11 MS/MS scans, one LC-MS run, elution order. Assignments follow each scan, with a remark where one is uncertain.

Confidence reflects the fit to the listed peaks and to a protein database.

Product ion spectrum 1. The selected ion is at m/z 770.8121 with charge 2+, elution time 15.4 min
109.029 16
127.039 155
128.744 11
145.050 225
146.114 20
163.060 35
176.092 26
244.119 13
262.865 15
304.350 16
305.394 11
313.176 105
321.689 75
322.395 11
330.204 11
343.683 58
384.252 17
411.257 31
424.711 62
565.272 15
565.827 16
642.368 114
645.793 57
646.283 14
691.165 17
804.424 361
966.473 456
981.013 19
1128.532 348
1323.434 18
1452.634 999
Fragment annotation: no ion series assigned
Peptide call: no peptide assigned

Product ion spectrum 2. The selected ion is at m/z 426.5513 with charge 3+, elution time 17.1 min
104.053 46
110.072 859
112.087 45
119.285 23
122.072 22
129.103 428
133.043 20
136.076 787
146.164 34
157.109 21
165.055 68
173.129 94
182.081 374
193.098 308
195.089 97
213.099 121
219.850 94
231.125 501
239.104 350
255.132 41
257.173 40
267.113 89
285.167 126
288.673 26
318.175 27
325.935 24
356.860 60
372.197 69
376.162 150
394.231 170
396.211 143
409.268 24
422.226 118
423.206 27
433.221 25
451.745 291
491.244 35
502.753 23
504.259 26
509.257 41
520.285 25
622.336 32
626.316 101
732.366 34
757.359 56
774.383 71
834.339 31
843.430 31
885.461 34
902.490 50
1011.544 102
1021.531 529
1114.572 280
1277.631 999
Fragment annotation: no ion series assigned
Peptide call: no confident match

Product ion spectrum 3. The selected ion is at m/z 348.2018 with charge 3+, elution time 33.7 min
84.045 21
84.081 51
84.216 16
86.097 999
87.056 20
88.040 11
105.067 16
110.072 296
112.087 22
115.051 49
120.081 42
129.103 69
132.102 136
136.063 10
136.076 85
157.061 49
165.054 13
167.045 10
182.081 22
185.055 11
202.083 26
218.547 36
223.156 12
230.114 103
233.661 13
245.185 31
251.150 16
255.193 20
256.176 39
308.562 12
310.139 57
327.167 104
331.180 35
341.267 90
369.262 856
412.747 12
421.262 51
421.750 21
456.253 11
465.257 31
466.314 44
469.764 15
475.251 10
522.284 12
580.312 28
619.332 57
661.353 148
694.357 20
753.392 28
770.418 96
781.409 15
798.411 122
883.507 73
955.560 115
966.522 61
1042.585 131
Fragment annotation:
* 132.102 = y1
* 245.185 = y2
* 421.262 = y6²⁺
* 955.560 = y7
* 202.083 = b2
* 661.353 = b5
* 331.180 = b5²⁺
* 798.411 = b6
* 456.253 = b7²⁺
* 412.747 = y6-NH3²⁺
* 185.055 = b2-NH3
* 770.418 = a6
* 1042.585 = prec
* 223.156 = int. HI-CO
* 251.150 = int. HI
* 86.097 = L/I immonium
* 87.056 = N immonium
* 110.072 = H immonium
* 112.087 = R-NH3 immonium
* 120.081 = F immonium
Peptide call: SNFRRHIL
Reliability: 0.85
Elemental formula: C46H75N17O11
Theoretical neutral mass: 1041.5832 Da

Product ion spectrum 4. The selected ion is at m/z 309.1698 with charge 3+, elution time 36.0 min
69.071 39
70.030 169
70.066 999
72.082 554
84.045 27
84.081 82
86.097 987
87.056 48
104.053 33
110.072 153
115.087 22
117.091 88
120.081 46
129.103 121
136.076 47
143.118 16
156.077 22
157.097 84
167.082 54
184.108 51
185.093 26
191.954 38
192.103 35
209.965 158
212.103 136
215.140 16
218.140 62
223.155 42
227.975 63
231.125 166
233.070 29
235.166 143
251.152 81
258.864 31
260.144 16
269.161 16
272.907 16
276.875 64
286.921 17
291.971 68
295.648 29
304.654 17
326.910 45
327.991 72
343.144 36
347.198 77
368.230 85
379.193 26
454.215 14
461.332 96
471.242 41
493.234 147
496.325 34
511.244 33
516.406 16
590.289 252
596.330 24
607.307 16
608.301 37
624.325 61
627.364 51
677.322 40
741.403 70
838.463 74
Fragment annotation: no ion series assigned
Peptide call: none found

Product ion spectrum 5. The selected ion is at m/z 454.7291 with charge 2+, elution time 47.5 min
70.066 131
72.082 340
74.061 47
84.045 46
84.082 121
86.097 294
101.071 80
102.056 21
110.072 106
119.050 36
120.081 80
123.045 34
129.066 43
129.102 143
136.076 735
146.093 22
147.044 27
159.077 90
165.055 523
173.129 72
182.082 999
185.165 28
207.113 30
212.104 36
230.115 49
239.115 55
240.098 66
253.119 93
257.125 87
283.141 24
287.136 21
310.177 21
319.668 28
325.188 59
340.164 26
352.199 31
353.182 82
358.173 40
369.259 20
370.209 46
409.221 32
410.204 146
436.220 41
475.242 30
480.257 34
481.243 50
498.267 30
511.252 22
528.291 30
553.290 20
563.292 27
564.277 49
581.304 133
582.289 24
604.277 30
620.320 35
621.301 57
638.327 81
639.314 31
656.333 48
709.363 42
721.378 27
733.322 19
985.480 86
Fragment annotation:
* 182.082 = y1
* 253.119 = y2
* 257.125 = b2
* 370.209 = b3
* 498.267 = b5
* 656.333 = b7
* 239.115 = b2-H2O
* 240.098 = b2-NH3
* 352.199 = b3-H2O
* 353.182 = b3-NH3
* 409.221 = b4-H2O
* 410.204 = b4-NH3
* 480.257 = b5-H2O
* 481.243 = b5-NH3
* 581.304 = b6-H2O
* 582.289 = b6-NH3
* 638.327 = b7-H2O
* 639.314 = b7-NH3
* 709.363 = b8-H2O
* 101.071 = a1
* 129.066 = int. GA
* 159.077 = int. TG
* 212.104 = int. GAT-H2O
* 230.115 = int. GAT
* 287.136 = int. GATG
* 74.061 = T immonium
* 84.045 = Q-NH3 immonium
* 86.097 = L/I immonium
* 136.076 = Y immonium
Peptide call: QQLGATGAY
Reliability: 0.98
Elemental formula: C39H61N11O14
Theoretical neutral mass: 907.4399 Da

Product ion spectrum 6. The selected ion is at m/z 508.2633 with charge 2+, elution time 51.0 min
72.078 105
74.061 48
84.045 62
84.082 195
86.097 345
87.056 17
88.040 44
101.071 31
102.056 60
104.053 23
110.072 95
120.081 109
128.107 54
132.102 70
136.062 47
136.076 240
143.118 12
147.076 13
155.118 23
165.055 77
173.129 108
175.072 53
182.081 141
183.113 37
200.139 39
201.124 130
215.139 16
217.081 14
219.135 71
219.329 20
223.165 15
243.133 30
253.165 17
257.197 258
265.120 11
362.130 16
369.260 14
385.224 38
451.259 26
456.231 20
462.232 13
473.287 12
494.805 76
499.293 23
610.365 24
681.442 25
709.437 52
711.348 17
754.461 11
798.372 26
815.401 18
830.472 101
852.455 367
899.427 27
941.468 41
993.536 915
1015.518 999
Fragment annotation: no ion series assigned
Peptide call: unassigned

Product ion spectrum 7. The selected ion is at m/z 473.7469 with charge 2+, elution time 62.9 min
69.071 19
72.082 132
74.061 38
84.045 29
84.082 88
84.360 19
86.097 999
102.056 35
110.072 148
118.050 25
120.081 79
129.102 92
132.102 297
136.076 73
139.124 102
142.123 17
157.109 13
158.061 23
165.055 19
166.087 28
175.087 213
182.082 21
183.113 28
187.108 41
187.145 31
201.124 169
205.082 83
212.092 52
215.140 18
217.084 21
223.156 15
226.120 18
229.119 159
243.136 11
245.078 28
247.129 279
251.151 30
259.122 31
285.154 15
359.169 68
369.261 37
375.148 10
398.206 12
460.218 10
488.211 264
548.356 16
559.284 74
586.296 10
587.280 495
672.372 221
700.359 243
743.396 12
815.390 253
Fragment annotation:
* 132.102 = y1
* 247.129 = y2
* 359.169 = b3
* 488.211 = b4
* 587.280 = b5
* 700.359 = b6
* 815.390 = b7
* 229.119 = y2-H2O
* 460.218 = a4
* 559.284 = a5
* 672.372 = a6
* 217.084 = int. DE-CO
* 245.078 = int. DE
* 72.082 = V immonium
* 84.045 = E-H2O immonium
* 86.097 = L/I immonium
* 102.056 = E immonium
Peptide call: RSDEVIDL
Reliability: 0.85
Elemental formula: C39H67N11O16
Theoretical neutral mass: 945.4767 Da

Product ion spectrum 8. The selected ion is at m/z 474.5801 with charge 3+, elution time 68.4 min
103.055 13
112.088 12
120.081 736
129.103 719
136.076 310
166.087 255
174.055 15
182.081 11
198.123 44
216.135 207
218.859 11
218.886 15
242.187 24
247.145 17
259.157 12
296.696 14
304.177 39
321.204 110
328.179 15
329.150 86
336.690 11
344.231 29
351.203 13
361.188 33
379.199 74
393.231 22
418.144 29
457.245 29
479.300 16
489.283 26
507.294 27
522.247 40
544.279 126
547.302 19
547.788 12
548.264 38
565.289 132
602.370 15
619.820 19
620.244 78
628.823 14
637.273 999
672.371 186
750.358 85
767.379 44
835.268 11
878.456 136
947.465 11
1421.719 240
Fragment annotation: no ion series assigned
Peptide call: no reliable match

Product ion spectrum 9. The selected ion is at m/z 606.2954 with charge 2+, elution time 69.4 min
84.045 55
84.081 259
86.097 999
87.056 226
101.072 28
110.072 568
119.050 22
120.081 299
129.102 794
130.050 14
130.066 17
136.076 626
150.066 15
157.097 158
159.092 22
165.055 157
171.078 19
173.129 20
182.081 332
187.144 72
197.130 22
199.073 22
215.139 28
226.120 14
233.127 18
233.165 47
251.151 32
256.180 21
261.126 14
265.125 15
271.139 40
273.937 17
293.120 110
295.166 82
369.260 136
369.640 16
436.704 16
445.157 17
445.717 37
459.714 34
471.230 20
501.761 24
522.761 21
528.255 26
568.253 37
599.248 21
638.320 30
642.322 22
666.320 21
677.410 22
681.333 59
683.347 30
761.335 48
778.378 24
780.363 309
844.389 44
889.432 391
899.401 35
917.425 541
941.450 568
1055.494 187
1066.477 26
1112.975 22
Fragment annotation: no ion series assigned
Peptide call: no reliable match

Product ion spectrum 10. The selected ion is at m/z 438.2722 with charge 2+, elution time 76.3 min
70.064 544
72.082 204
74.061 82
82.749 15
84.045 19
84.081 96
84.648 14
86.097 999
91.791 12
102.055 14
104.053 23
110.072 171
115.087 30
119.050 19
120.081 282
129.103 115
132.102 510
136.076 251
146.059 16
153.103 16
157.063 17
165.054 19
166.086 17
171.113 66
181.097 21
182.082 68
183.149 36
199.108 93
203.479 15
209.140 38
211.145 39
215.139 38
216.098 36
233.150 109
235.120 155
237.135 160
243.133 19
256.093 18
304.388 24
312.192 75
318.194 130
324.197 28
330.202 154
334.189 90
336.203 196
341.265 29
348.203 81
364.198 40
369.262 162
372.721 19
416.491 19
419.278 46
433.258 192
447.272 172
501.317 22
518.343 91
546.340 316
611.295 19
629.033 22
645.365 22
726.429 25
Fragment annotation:
* 132.102 = y1
* 233.150 = y2
* 330.202 = y3
* 211.145 = b2
* 348.203 = b3
* 447.272 = b4
* 546.340 = b5
* 372.721 = b7²⁺
* 215.139 = y2-H2O
* 312.192 = y3-H2O
* 324.197 = y6-H2O²⁺
* 726.429 = b7-H2O
* 183.149 = a2
* 419.278 = a4
* 518.343 = a5
* 171.113 = int. PT-CO
* 181.097 = int. PT-H2O
* 199.108 = int. PT
* 209.140 = int. HV-CO
* 235.120 = int. PH
* 237.135 = int. HV
* 334.189 = int. PHV
* 336.203 = int. HVV
* 433.258 = int. PHVV
* 70.064 = P immonium
* 72.082 = V immonium
* 74.061 = T immonium
* 86.097 = L/I immonium
* 110.072 = H immonium
Peptide call: LPHVVPTL
Reliability: 0.80
Other candidates: IYRLPTL [0.15]

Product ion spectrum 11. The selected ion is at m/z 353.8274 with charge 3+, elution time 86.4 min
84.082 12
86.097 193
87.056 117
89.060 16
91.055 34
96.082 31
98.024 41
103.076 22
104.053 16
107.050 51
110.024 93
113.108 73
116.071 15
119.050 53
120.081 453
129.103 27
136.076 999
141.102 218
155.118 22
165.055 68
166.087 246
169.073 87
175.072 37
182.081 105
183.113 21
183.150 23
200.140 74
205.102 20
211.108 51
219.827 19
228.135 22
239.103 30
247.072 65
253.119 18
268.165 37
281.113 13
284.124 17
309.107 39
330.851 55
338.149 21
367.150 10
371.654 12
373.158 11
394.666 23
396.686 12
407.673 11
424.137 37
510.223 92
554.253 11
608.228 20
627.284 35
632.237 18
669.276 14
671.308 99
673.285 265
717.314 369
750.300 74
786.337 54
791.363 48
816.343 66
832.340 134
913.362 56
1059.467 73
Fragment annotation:
* 832.340 = y6
* 228.135 = b2
* 913.362 = b7
* 129.103 = y1-H2O
* 407.673 = y6-H2O²⁺
* 211.108 = b2-NH3
* 200.140 = a2
* 1059.467 = prec
* 84.082 = K-NH3 immonium
* 136.076 = Y immonium
Peptide call: VQYYDDEK
Reliability: 0.50

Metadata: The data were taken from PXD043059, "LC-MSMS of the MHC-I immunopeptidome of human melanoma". This sample is of Homo sapiens origin. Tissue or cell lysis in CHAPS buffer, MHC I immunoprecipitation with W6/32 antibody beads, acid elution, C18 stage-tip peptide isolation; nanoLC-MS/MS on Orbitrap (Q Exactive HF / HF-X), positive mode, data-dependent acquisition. Sample conditions: extract: MHC class I immunoprecipitated peptides. No digest: the peptides were measured without adding a protease.